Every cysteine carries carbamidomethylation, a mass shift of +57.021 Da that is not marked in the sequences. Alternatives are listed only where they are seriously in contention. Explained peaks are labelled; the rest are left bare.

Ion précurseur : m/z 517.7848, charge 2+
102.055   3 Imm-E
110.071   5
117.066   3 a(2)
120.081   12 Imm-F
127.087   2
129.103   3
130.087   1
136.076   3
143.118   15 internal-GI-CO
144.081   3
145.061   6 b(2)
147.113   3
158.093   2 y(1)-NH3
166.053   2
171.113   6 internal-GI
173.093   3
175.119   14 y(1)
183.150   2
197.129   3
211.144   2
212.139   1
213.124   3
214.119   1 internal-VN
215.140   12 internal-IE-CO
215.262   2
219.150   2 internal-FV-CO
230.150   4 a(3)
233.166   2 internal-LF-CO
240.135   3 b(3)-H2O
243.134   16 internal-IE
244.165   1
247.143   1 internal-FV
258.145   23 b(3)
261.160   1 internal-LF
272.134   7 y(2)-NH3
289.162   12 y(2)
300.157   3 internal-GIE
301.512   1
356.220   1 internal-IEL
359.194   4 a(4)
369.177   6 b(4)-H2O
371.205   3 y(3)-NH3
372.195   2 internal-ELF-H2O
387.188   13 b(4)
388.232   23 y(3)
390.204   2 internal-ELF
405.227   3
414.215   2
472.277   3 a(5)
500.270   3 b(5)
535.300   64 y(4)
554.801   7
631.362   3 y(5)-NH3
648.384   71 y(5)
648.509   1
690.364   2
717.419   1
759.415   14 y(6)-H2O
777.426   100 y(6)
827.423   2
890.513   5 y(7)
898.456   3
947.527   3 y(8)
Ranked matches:
- SGIELFVNR 99%
Molecular formula: C46H75N13O14 | Precursor error: -0.6 ppm | Bond coverage: 8 of 8 | From protein: Transmembrane 9 superfamily member (TM9SF2, A0A8V0XMH2) | Location: 46-54 | Measured neutral mass: 1033.555 Da

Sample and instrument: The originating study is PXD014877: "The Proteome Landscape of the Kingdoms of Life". Sample details: organism: Gallus gallus; fraction: high-pH fraction 7. Enzyme: trypsin. Instrument = Q Exactive; fragmentation = HCD.